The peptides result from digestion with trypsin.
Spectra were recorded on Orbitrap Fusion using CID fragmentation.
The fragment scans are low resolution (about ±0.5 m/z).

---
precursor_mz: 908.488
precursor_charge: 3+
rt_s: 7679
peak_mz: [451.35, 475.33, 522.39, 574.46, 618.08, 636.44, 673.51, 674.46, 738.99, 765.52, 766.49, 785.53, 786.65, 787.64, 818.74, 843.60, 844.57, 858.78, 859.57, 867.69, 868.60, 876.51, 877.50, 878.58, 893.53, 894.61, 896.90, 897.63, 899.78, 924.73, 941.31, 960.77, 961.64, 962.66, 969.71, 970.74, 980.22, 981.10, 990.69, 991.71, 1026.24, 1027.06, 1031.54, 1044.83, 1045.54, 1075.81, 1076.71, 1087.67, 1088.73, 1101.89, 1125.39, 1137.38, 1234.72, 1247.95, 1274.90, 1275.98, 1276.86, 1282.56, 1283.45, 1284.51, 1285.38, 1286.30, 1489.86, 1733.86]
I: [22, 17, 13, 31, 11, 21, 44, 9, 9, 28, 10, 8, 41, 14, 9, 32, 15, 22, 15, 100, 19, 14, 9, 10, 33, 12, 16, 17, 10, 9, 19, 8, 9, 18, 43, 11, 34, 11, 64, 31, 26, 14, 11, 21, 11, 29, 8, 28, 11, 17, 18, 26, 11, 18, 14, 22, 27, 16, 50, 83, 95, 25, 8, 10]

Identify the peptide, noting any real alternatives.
{"(tmtpro)-GLVVLGFPC(cam)NQFGHQENAK(tmtpro)": "99%"}

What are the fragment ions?
451.35 -> y1 | 475.33 -> b2 | 522.39 -> y2 | 574.46 -> b3 | 618.08 -> y8++ | 636.44 -> y3 | 673.51 -> b4 | 674.46 -> b4 isotope | 738.99 -> y10++ | 765.52 -> y4 | 766.49 -> y4 isotope | 786.65 -> b5 | 787.64 -> b5 isotope | 843.60 -> b6 | 844.57 -> b6 isotope | 867.69 -> y12++ | 876.51 -> y5-NH3 | 877.50 -> y5-NH3 isotope | 893.53 -> y5 | 894.61 -> y5 isotope | 941.31 -> y13++ | 960.77 -> y14-H2O++ | 962.66 -> a7 | 969.71 -> y14++ | 980.22 -> b15++ | 990.69 -> b7 | 991.71 -> b7 isotope | 1026.24 -> y15++ | 1044.83 -> b16++ | 1075.81 -> y16++ | 1087.67 -> y7 | 1088.73 -> y7 isotope | 1101.89 -> b17++ | 1125.39 -> y17++ | 1137.38 -> b18++ | 1234.72 -> y8 | 1489.86 -> b11 | 1733.86 -> y12

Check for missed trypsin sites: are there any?
It has none.

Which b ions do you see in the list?
b2, b3, b4, b5, b6, b7, b11, b15, b16, b17 and b18.

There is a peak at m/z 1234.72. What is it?
The signal at m/z 1234.72 is annotated y8: the last 8 residues (FGHQENAK), charge 1+.